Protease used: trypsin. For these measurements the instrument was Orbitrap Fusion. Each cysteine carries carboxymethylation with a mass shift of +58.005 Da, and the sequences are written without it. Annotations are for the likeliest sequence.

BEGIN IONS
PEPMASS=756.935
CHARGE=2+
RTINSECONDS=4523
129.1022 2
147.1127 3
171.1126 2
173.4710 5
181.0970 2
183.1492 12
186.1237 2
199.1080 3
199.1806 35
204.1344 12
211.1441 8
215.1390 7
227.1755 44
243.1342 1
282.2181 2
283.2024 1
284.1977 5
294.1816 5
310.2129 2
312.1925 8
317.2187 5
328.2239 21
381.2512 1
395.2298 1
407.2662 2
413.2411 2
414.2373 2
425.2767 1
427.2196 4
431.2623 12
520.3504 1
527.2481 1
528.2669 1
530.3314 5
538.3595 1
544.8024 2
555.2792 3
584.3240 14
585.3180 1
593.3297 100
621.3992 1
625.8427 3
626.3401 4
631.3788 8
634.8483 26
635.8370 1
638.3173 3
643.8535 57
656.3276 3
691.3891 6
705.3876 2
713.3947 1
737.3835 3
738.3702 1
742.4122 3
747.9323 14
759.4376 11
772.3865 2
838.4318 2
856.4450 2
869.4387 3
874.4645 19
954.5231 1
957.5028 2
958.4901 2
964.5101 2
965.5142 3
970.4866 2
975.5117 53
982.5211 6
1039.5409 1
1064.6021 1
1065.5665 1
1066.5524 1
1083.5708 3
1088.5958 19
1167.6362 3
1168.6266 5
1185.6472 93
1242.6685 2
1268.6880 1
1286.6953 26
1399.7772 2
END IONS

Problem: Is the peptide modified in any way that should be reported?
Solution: None.

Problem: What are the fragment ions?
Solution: y(1)-H2O = 129.1022, y(1) = 147.1127, internal LG = 171.1126, internal TP-H2O = 181.0970, internal PL-CO = 183.1492, y(2)-H2O = 186.1237, internal TP = 199.1080, a(2) = 199.1806, y(2) = 204.1344, internal PL = 211.1441, internal LT = 215.1390, b(2) = 227.1755, internal LTP-H2O = 294.1816, b(3)-H2O = 310.2129, internal LTP = 312.1925, y(3) = 317.2187, b(3) = 328.2239, b(4)-H2O = 407.2662, internal TPLT = 413.2411, y(4)-NH3 = 414.2373, b(4) = 425.2767, internal PLTD = 427.2196, y(4) = 431.2623, b(5)-H2O = 520.3504, y(5) = 530.3314, b(5) = 538.3595, y(10)²⁺ = 544.8024, internal PLTDQ = 555.2792, y(11)-H2O²⁺ = 584.3240, y(11)²⁺ = 593.3297, b(6)-H2O = 621.3992, y(6) = 631.3788, y(12)-H2O²⁺ = 634.8483, y(12)²⁺ = 643.8535, internal PLTDQT = 656.3276, y(13)-H2O²⁺ = 691.3891, y(7)-NH3 = 742.4122, parent-H2O²⁺ = 747.9323, y(7) = 759.4376, y(8) = 874.4645, y(9)-H2O = 957.5028, y(9)-NH3 = 958.4901, y(9) = 975.5117, b(10)-H2O = 1064.6021, y(10) = 1088.5958, y(11)-H2O = 1167.6362, y(11)-NH3 = 1168.6266, y(11) = 1185.6472, y(12)-H2O = 1268.6880, y(12) = 1286.6953, y(13) = 1399.7772

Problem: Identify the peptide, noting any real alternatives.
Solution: ILTPLTDQTVNLGK
Est. probability: 99%

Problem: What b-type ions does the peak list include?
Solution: b2, b3, b4 and b5.

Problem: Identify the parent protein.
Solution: Myosin-binding protein C, slow-type (MYBPC1, A0A4X1T308), residues 510 to 523 (not unique: other genes encoding it, 11).

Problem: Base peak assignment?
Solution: The annotation at m/z 593.3297 is y(11)²⁺, which stands for the last 11 residues (PLTDQTVNLGK), charge 2+.

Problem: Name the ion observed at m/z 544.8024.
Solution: The ion y(10)²⁺ gives the peak at m/z 544.8024; it corresponds to the last 10 residues (LTDQTVNLGK), charge 2+.